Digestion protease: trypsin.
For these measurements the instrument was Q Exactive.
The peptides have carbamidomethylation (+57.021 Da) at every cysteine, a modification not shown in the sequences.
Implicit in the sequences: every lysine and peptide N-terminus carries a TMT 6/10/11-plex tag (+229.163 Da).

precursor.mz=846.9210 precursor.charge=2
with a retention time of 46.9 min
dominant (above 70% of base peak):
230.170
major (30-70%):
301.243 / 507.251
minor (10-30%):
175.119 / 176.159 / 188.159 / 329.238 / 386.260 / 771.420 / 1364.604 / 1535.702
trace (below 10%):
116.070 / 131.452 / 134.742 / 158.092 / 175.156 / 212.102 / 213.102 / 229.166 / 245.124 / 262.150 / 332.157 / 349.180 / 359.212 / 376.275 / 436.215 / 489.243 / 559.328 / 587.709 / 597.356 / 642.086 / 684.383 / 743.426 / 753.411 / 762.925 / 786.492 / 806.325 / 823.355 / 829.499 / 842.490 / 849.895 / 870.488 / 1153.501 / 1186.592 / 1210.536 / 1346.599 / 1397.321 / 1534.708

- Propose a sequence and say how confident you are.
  {"VGPGGSSVGSGDASSSR": "very strong"}

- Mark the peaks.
  175.12: y1 +R
262.15: y2 +S
349.18: y3 +S
436.22: y4 +S
507.25: y5 +A
823.36: y9
1153.50: y13
1210.54: y14 +G
1364.60: y16 +GP
329.24: b1 +V
386.26: b2 +G
597.36: b5 +PGG
684.38: b6 +S
771.42: b7 +S
870.49: b8 +V
1186.59: b12
158.09: y1-NH3
245.12: y2-NH3
332.16: y3-NH3
489.24: y5-H2O
806.33: y9-NH3
1346.60: y16-H2O
753.41: b7-H2O
301.24: a1
743.43: a7
842.49: a8
212.10: int(GPG)
230.17: cleaved tag

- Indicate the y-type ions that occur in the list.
  y1, y2, y3, y4, y5, y9, y13, y14 and y16.

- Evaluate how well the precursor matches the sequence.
  With a calculated m/z of 846.9211, the error comes to -0.2 ppm.

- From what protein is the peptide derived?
  E3 ubiquitin-protein ligase TRIM41 (TRIM41, Q8WV44), residues 513 to 529.